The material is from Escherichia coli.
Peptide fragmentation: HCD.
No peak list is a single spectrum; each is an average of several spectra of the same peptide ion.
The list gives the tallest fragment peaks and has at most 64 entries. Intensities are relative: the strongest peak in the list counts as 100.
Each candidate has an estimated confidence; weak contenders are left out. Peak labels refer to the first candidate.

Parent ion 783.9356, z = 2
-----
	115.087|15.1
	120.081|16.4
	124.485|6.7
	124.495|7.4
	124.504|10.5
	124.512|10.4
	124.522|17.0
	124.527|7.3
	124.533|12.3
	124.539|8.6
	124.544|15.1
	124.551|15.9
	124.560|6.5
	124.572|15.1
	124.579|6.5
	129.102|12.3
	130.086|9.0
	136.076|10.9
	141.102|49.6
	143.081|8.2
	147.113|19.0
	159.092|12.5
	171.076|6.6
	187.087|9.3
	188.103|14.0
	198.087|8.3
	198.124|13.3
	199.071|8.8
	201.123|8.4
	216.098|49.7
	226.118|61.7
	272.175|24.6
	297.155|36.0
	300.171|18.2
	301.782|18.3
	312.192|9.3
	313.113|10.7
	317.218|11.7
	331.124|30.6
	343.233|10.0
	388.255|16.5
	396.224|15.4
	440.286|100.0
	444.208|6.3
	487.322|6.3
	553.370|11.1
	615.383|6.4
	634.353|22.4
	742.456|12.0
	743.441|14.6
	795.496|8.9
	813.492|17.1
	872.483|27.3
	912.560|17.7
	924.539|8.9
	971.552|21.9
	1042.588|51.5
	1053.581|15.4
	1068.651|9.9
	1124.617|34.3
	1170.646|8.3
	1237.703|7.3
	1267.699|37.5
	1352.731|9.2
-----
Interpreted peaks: 147.113: y(1) +K, 317.218: y(3) +GL, 388.255: y(4) +A, 487.322: y(5) +V, 615.383: y(6) +Q, 743.441: y(7) +Q, 872.483: y(8) +E, 971.552: y(9) +V, 1042.588: y(10) +A, 1170.646: y(11) +Q, 1267.699: y(12) +P, 634.353: y(12)^2, 300.171: b(2) +IW, 129.102: y(1)-H2O, 130.086: y(1)-NH3, 272.175: a(2), 297.155: internal-PQA, 396.224: internal-PQAV, 159.092: imm. W
Candidates:
#1 IWPQAVEQQVAGLK (99%)
PTMs: none
Molecular formula: C72H115N19O20
Share of listed intensity explained: 33%
Protein match: Ribonuclease R (rnr, P21499)
Organism: Escherichia coli
Residues the ladder does not order: I1-W2, G12-L13